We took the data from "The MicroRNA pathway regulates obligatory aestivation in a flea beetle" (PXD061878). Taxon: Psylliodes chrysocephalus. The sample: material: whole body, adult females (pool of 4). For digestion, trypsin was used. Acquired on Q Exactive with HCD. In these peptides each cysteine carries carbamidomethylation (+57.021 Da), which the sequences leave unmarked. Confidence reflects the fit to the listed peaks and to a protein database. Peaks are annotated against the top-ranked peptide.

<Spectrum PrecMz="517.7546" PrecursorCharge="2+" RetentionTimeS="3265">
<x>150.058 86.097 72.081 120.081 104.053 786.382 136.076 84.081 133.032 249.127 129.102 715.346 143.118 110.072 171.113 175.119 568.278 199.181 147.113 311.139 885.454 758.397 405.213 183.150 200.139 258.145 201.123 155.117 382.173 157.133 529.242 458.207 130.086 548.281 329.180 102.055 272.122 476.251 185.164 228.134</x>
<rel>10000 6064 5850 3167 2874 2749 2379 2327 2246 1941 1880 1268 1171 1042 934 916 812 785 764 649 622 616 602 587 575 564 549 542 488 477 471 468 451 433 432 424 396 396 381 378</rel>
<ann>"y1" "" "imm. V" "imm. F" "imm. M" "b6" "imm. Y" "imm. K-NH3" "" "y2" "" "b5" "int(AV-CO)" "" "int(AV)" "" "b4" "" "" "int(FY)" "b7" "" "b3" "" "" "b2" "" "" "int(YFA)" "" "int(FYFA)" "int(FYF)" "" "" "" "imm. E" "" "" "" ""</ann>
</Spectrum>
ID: KEFYFAVM
Confidence: very strong, 99%
Modified residues: none
Chemical formula: C51H71N9O12S
Calculated mass: 1033.4943 Da
Precursor mass error: +0.3 ppm
Share of listed intensity explained: 67%
Bond coverage: 6 of 7
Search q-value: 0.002
Protein: Succinate--CoA ligase [ADP-forming] subunit beta, mitochondrial (PSYICH_LOCUS8601, A0A9P0CZ46)
Protein positions: 149-156
Protein's organism: Psylliodes chrysocephalus
Precursor neutral mass: 1033.495 Da
Specificity: one end was not made by the enzyme
Order taken from the database: K1-E2